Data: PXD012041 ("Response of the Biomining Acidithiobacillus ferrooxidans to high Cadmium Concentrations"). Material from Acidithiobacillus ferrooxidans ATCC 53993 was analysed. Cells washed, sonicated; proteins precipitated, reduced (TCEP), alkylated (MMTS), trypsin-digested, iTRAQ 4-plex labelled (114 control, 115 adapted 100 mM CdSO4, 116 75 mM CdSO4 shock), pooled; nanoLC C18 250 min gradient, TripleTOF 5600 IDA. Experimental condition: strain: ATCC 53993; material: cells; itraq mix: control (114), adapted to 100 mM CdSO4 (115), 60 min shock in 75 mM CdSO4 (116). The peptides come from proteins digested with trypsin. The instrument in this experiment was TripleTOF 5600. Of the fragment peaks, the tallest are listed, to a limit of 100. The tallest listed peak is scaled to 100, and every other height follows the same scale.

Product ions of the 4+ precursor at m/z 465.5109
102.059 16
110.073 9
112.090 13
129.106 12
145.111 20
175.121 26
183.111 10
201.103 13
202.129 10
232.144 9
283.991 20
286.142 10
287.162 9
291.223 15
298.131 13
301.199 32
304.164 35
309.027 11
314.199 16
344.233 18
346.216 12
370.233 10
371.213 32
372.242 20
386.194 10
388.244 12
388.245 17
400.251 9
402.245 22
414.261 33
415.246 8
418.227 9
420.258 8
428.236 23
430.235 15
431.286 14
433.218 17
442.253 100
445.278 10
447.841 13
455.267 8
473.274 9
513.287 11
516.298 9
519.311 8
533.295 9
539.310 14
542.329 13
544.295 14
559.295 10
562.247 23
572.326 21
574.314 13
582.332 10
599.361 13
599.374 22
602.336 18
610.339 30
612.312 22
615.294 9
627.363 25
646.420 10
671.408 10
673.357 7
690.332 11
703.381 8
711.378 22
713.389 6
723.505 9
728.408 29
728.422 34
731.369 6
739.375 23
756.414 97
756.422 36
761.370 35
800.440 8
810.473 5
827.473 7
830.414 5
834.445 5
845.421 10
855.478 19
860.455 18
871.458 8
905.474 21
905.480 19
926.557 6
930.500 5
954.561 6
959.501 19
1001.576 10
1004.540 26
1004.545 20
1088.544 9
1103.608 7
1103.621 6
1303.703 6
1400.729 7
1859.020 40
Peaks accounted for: 175.121 -> y1, 304.164 -> y2, 562.247 -> y4, 834.445 -> y5, 905.480 -> y6, 1004.545 -> y7, 1103.621 -> y8, 1303.703 -> y10, 1400.729 -> y11, 232.144 -> b1, 388.244 -> b2, 627.363 -> b5, 756.414 -> b6, 855.478 -> b7, 428.236 -> b7^2, 954.561 -> b8, 513.287 -> b9^2, 370.233 -> b2-H2O, 371.213 -> b2-NH3, 442.253 -> b3-NH3, 539.310 -> b4-NH3, 610.339 -> b5-NH3, 739.375 -> b6-NH3, 431.286 -> a3, 599.374 -> a5, 728.422 -> a6, 926.557 -> a8, 1859.020 -> p
Potential peptides: {"[iTRAQ4plex]-SRAPAEVVAK[iTRAQ4plex]EEER": "very high"}
PTMs: an iTRAQ 4-plex tag on the N-terminus and an iTRAQ 4-plex tag on K10; Calculated mass: 1858.0152 Da; Explained intensity: 41%; Bonds covered: 12 of 13; From protein: Valine--tRNA ligase (valS, A0A2W1KKC5); Neutral mass: 1858.014 Da; Order taken from the database: none